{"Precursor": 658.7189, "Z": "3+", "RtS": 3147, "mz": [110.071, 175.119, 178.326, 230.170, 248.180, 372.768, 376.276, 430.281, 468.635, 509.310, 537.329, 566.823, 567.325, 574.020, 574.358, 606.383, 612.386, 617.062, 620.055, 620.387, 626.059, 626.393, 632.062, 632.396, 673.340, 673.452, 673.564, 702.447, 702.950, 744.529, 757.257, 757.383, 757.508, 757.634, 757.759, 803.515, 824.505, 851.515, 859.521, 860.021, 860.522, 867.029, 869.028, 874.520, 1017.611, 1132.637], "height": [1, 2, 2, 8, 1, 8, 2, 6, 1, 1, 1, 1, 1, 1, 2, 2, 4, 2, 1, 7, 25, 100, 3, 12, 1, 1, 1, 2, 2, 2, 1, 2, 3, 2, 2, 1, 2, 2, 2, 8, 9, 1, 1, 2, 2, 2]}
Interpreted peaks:
175.119: y1+ +R
744.529: y4+ +VIK[+229.1629]
372.768: y4++
430.281: y5++ +D
537.329: y7++ +VD
803.515: b3-H3PO4+
1017.611: b5-H3PO4+
509.310: b5-H3PO4++
1132.637: b6-H3PO4+
566.823: b6-H3PO4++
626.059: precursor-H3PO4+++
230.170: cleaved tag
567.325: b6-H3PO4++ 13C
Rank 1: [+229.1629]-FK[+229.1629]S[+79.9663]VDDVIK[+229.1629]R (probable, 90%)
Modifications: a TMT 6/10/11-plex tag on the N-terminus, a TMT 6/10/11-plex tag on K2, phosphorylation on S3 and a TMT 6/10/11-plex tag on K9
Mass error: +1.5 ppm
Explained intensity: 25%
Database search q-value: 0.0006
Protein: Aldehyde dehydrogenase 1A1 (Aldh1a1, P24549)
Protein positions: 411-420
Measured neutral mass: 1973.135 Da

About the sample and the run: Species of origin: Mus musculus. Sample conditions: strain: C57BL/6J; material: quadriceps muscle; extract: TiO2 phosphopeptide enrichment (acetyl-lysine flow-through); sex: male; mixed groups: young, aged, aged + Corylin, pooled reference. Protein cleavage by trypsin. The mass spectrometer used for acquisition was Orbitrap Fusion Lumos.